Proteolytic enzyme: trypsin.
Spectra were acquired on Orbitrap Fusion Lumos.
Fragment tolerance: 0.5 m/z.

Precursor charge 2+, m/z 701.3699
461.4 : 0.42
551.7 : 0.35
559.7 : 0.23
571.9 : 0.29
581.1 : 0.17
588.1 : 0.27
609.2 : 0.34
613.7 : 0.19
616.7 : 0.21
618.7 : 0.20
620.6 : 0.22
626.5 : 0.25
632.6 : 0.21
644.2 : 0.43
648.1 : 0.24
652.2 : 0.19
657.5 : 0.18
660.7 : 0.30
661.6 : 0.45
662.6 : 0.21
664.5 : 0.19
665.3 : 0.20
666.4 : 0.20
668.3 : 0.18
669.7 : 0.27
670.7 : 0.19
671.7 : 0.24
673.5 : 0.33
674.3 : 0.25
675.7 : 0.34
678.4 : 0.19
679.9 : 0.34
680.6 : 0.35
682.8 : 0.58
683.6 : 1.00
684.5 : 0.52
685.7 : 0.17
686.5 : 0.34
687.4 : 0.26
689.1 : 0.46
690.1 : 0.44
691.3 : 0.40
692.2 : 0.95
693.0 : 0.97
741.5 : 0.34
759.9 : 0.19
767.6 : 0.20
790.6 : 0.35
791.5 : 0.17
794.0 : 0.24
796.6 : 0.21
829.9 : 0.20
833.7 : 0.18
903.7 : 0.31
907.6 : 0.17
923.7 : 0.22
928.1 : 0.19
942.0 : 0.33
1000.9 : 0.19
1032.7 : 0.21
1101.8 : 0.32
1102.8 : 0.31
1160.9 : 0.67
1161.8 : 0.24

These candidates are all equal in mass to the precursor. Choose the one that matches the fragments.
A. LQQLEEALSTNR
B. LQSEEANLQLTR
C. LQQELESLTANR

Option C.

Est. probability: 0.99
Fragment annotation: 1160.9 is y10; 661.6 is y6; 461.4 is y4; 790.6 is y7; 741.5 is b6; 903.7 is y8; 1161.8 is y10 isotope; 923.7 is b8-18; 1032.7 is y9; 662.6 is y6 isotope; 791.5 is y7 isotope; 581.1 is y10(2+)